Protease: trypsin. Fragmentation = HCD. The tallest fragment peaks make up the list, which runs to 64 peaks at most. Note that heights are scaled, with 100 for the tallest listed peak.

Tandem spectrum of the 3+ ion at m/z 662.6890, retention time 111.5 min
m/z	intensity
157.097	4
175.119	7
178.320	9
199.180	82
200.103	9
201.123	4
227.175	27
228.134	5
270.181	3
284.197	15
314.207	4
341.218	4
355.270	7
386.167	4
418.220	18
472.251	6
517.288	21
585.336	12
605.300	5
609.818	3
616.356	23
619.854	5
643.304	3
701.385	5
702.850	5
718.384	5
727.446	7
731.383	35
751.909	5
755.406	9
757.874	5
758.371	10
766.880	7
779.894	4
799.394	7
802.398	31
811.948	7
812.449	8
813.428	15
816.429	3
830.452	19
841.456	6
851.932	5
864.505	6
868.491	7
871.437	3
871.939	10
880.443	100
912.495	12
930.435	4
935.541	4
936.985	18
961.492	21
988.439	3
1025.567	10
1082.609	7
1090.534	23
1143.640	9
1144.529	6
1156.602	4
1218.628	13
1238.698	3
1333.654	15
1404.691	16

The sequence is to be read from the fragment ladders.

Since the precursor at m/z 662.6890 has charge 3+, its neutral mass is 1985.045 Da.

y ladder, starting at 19.018 for water plus a proton, read from the C-terminus:
y1 175.119: +156.101 = R
y3 418.220: +243.101 = a gap that may be D + Q, or E + N, or G + W (this step gives no order)
y4 517.288: +99.068 = V
y5 616.356: +99.068 = V
y6 731.383: +115.027 = D
y7 830.452: +99.069 = V
y8 961.492: +131.040 = M
y9 1090.534: +129.042 = E
y10 1218.628: +128.094 = K
y11 1333.654: +115.026 = D
y12 1404.691: +71.037 = A
Last y ion to whole peptide (MH+): 581.36 = a stretch that the mass alone does not identify

Starting from a proton (1.007), the b series reads from the N-terminus:
b2 227.175: +226.168 = maybe L/I + L/I
b3 284.197: +57.022 = G
b ion 1025.567: +741.370 = a stretch that the mass alone does not identify
b ion 1156.602: +131.035 = M

Given the precursor mass, the b ion at 284.197 and the y ion at 1404.691 break bonds that are 298.17 apart: a stretch that the mass alone does not identify

Sequence with mass gaps: <226.168>G<298.17>ADKEMVDVV<243.101>R.

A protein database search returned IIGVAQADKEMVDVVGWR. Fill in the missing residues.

Gap 226.168 -> II (226.168)
Gap 298.17 -> VAQ (298.164)
Gap 243.101 -> GW (243.101)
Calculated mass 1985.040 Da; observed 1985.045 Da.

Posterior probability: 0.99
Peak annotations:
880.443 → y16(2+)
199.180 → a2
731.383 → y6
802.398 → y14(2+)
227.175 → b2
1090.534 → y9
616.356 → y5
517.288 → y4
961.492 → y8
830.452 → y7
418.220 → y3
936.985 → y17(2+)
1404.691 → y12
284.197 → b3
813.428 → b16(2+)
1333.654 → y11
1218.628 → y10
1025.567 → b10
758.371 → y13-17(2+)
200.103 → internal AQ
766.880 → y13(2+)
175.119 → y1
702.850 → y12(2+)
757.874 → y13-18(2+)
851.932 → y15(2+)
228.134 → internal GVA
341.218 → internal IGVA
1156.602 → b11
157.097 → internal GV
386.167 → internal AQAD
871.437 → y16-18(2+)
270.181 → internal IGV
609.818 → y10(2+)
Likely also present: RSLDIPMVILGTAHPVKFPEAVEK, charge 4, m/z 662.62; its peaks: b4 472.251, b5 585.336, b8 912.495, y10 1143.640